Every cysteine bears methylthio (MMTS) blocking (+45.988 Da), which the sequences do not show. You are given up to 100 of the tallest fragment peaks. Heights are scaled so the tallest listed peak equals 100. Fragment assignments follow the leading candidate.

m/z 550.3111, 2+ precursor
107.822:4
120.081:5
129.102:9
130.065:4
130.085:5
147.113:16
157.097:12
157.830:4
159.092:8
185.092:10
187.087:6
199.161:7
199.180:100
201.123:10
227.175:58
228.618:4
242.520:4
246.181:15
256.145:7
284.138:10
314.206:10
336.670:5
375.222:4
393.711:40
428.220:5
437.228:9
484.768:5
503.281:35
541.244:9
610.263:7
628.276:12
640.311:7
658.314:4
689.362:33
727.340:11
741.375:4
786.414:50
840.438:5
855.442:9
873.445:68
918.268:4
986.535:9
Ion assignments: y1 147.113 | y2 246.181 | y3 375.222 | y5 503.281 | y6 689.362 | y7 786.414 | y7(2+) 393.711 | y8 873.445 | y8(2+) 437.228 | y9 986.535 | b2 227.175 | b3 314.206 | y1-H2O 129.102 | y1-NH3 130.085 | y6-NH3(2+) 336.670 | y8-H2O 855.442 | y8-H2O(2+) 428.220 | y9-H2O(2+) 484.768 | a2 199.180 | internal SP-CO 157.097 | internal SP 185.092 | internal LS 201.123 | internal PW-CO 256.145 | internal PW 284.138 | internal PWGAE 541.244 | internal PWGAEV 640.311 | immonium W 159.092
Top hit: ILSPWGAEVK - secure, 99%
Share of listed intensity explained: 87% | From protein: Poly [ADP-ribose] polymerase 1 (PARP1, P09874) | Position in protein: 477-486 | Termini: one end was not made by the enzyme

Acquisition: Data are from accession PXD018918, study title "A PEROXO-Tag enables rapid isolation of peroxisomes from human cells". Organism of origin: Homo sapiens. The study introduces a peroxisome-targeted 3XHA epitope tag (PEROXO-Tag) and an anti-HA immunoprecipitation workflow for rapid isolation of peroxisomes from HEK293T cells, characterised by proteomics. Digestion was done with trypsin. Instrument of acquisition: Q Exactive HF-X.